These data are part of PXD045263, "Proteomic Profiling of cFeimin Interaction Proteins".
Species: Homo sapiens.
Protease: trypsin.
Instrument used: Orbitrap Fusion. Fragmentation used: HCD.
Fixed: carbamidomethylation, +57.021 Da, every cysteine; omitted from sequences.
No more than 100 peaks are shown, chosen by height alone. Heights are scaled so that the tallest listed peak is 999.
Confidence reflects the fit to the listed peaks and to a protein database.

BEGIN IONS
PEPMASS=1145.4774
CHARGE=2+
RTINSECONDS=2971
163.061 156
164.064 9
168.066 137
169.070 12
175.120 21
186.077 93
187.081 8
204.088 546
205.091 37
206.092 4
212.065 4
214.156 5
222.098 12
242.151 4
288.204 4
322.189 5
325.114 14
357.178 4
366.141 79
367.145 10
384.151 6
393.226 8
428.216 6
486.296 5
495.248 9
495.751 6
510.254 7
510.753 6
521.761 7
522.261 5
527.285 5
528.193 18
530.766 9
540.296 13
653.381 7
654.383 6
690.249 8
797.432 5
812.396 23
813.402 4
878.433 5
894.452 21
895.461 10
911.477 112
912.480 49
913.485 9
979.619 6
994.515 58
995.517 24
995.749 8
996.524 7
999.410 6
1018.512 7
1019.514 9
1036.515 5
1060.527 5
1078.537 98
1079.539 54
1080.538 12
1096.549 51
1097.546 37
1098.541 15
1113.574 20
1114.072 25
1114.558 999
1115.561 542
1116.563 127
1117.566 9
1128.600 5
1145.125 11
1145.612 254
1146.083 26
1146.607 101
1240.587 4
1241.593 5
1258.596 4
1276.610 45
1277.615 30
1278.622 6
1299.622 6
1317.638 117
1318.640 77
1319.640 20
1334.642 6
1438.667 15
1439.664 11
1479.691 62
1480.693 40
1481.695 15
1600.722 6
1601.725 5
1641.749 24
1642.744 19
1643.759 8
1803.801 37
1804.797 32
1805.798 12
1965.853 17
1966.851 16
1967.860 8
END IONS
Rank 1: N[+1378.4757]GSLFAFR
Match probability: 90%
Other candidates: none found
Modified residues: an N-glycan of composition HexNAc2Hex6 on N1
Molecular formula: C94H148N14O51
Protein: Vitronectin (VTN, P04004)
Residues: 169-176
Protein's organism: Homo sapiens
Residues whose order the peaks leave open: N1-L4, F5-F7
Fragment assignments:
175.12: y1
540.30: y4
168.07: oxonium HexNAc-2H2O
186.08: oxonium HexNAc-H2O
204.09: oxonium HexNAc
366.14: oxonium HexHexNAc
528.19: oxonium Hex2HexNAc
911.48: Y0
1114.56: Y1
1317.64: Y2
1479.69: Y3
1641.75: Y4
1803.80: Y5
169.07: oxonium HexNAc-2H2O 13C
187.08: oxonium HexNAc-H2O 13C
205.09: oxonium HexNAc 13C
206.09: oxonium HexNAc 13C2
367.15: oxonium HexHexNAc 13C
912.48: Y0 13C
913.49: Y0 13C2
1115.56: Y1 13C
1116.56: Y1 13C2
1117.57: Y1 13C3
1318.64: Y2 13C
1319.64: Y2 13C2
1480.69: Y3 13C
1481.70: Y3 13C2
1642.74: Y4 13C
1643.76: Y4 13C2
1804.80: Y5 13C
1805.80: Y5 13C2